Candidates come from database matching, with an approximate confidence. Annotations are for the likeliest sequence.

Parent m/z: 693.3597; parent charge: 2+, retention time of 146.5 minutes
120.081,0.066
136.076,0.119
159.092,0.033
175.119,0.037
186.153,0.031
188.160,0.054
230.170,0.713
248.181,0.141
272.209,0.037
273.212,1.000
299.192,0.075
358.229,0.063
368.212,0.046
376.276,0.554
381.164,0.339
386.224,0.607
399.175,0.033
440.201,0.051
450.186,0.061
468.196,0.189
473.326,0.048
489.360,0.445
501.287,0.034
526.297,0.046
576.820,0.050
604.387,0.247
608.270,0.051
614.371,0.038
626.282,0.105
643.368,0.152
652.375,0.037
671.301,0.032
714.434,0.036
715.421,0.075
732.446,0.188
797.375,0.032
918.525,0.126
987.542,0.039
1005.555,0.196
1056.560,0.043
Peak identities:
- y1 +K(tmt), 376.28
- y2 +L, 489.36
- y3 +D, 604.39
- y4 +Q, 732.45
- y5 +W, 918.53
- y6 +S, 1005.56
- b1 +(tmt)-C(triox), 381.16
- b2 +S, 468.20
- y4-H2O, 714.43
- y4-NH3, 715.42
- y6-H2O, 987.54
- b2-H2O, 450.19
- a2, 440.20
- a3, 626.28
- W immonium, 159.09
- whole tag, 230.17
Possible peptides: {"(tmt)-C(triox)SWQDLK(tmt)": "90%"}
Formula: C54[13C]8H98N12[15N]2O19S
Matched intensity: 54%
Measured neutral mass: 1384.705 Da
Stretches of unproven order: none

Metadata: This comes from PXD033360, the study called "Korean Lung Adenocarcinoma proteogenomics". Sample from Homo sapiens. Experimental condition: material: lung tissue; clinical group: never-smoker lung adenocarcinoma without EGFR or ALK alteration; extract: tryptic peptides, high-pH reversed-phase fraction, global proteome; fraction: 10. Proteolysis was carried out with trypsin. Instrument and fragmentation method: Q Exactive, HCD.